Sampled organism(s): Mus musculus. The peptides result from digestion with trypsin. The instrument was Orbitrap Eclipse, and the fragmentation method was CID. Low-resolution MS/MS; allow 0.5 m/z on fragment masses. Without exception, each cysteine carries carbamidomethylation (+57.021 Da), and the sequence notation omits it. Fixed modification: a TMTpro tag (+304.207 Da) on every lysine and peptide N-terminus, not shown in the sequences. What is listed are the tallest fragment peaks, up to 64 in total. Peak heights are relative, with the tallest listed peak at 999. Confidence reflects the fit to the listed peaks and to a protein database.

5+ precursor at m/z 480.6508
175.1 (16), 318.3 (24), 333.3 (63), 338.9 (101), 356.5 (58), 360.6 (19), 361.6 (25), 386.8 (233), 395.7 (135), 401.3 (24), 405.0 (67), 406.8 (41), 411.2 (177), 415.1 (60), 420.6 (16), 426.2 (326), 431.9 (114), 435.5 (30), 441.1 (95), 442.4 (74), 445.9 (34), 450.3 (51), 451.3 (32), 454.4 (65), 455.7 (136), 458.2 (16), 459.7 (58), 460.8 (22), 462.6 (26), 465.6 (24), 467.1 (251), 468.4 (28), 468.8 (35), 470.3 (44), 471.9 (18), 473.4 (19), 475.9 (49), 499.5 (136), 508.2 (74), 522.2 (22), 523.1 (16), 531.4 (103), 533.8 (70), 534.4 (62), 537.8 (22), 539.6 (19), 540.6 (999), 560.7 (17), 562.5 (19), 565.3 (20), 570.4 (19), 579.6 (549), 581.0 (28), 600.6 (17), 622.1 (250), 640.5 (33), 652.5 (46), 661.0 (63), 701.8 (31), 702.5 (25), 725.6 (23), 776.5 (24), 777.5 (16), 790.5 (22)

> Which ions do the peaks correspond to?
y4(2+) 411.2, b6(2+) 499.5, y6(2+) 540.6, b7(2+) 579.6, y7(2+) 622.1, b8(2+) 661.0

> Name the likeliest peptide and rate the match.
#1 HELQANCYEEVKDR (0.98)

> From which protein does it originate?
Cofilin-1 (Cfl1, P18760), residues 133 to 146.

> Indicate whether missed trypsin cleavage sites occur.
The chain stayed uncut after K12, which makes 1.

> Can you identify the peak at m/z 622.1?
At m/z 622.1 the ion is y7(2+), which denotes the last 7 residues (YEEVKDR), charge 2+.